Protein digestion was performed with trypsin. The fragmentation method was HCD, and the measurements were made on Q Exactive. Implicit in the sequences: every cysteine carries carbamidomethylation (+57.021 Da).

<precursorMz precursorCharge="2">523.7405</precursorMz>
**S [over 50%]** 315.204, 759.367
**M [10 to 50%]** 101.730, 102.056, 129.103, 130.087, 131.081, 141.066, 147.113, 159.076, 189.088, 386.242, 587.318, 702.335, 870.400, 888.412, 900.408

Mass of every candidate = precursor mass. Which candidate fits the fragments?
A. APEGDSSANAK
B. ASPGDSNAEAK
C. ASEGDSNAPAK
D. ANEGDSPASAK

C, ASEGDSNAPAK.

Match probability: 0.99
Interpreted peaks: 102.06 is imm(E); 129.10 is y1-H2O; 130.09 is y1-NH3; 131.08 is a2; 141.07 is b2-H2O; 147.11 is y1; 159.08 is b2; 315.20 is y3; 386.24 is y4; 587.32 is y6; 702.34 is y7; 759.37 is y8; 870.40 is y9-H2O; 888.41 is y9